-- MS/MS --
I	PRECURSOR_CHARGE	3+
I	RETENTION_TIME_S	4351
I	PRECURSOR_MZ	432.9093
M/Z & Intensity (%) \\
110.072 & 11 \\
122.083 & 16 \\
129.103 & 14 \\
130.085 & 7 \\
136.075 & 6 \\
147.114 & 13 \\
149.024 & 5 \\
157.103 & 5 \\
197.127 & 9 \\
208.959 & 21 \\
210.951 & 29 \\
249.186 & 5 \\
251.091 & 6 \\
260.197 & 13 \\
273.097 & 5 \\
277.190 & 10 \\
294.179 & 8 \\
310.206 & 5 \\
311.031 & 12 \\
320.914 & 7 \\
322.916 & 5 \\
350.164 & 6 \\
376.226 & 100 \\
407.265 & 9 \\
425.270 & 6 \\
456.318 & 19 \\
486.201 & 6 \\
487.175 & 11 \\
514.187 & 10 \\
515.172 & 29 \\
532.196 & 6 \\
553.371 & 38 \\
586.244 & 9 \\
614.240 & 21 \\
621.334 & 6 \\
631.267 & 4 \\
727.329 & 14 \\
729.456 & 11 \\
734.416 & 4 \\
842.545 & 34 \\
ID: QCYHVIPPVLK
Confidence in the match: 99%
PTMs: none
Molecular formula: C61H97N15O14S
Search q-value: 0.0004
Observed mass: 1295.706 Da
Order taken from the database: Q1-H4, P8-V9
Fragment annotation:
immonium H: 110.072
y1-H2O: 129.103
y1-NH3: 130.085
immonium Y: 136.075
y1: 147.114
y2: 260.197
y5++: 277.190
int(PPV): 294.179
int(VIPP): 407.265
y4: 456.318
b4-H2O: 514.187
b4-NH3: 515.172
b4: 532.196
y5: 553.371
b5-NH3: 614.240
b5: 631.267
b6-NH3: 727.329

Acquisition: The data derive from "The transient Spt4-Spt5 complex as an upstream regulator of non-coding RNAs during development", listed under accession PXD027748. The sample derives from Paramecium tetraurelia. Experimental condition: material: whole-cell extract; time: beginning of sexual cycle (meiosis); medium: WGP medium, then starved; extract: anti-FLAG immunoprecipitate. The digesting enzyme was trypsin. Run on Q Exactive.